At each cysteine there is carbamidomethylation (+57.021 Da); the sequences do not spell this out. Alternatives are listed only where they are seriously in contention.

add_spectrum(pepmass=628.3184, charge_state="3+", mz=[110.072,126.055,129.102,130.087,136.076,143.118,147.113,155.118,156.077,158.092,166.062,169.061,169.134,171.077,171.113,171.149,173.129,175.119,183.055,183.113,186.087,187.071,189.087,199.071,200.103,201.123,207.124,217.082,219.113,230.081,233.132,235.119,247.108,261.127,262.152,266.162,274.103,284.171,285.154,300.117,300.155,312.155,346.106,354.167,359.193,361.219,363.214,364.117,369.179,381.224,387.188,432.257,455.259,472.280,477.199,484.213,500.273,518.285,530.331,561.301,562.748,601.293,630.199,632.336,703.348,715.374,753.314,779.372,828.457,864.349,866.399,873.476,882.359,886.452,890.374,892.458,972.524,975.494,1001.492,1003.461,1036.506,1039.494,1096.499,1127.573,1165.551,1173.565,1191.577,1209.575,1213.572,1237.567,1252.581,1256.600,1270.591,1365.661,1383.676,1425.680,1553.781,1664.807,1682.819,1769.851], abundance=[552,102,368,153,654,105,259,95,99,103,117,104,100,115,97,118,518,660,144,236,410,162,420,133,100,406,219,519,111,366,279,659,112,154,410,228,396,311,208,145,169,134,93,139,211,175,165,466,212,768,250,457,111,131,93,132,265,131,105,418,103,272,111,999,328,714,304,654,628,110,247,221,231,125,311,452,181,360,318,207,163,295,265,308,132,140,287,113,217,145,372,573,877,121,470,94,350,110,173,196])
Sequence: LSEGLIGPDDRPDHPHK
Estimated probability: 99%
PTMs: none
Precursor error: +0.0 ppm
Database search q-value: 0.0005
Protein match: Spliceosome-associated protein CWC27 homolog (LOC118280016, A0A9R0E3I4)
Organism: Spodoptera frugiperda
Observed mass: 1881.933 Da
Fragment matches: 110.07 = imm. H; 129.10 = y1-H2O; 130.09 = y1-NH3; 147.11 = y1; 173.13 = a2; 183.11 = b2-H2O; 201.12 = b2; 266.16 = y2-H2O; 274.10 = internal SEG; 284.17 = y2; 300.16 = internal EGL; 312.16 = b3-H2O; 359.19 = a4; 363.21 = y3-H2O; 369.18 = b4-H2O; 381.22 = y3; 387.19 = b4; 472.28 = a5; 484.21 = internal PDDR; 500.27 = b5; 518.29 = y4; 1001.49 = y8; 1213.57 = y10; 1252.58 = y11-H2O; 1270.59 = y11; 1365.66 = b13; 1383.68 = y12; 1553.78 = y14; 1664.81 = y15-H2O; 1682.82 = y15; 1769.85 = y16

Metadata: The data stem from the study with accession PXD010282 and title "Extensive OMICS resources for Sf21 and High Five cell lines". The study's record names Spodoptera frugiperda and Trichoplusia ni. Digestion enzyme: trypsin. Fragment peaks have been charge-reduced to 1+ wherever their charge could be determined.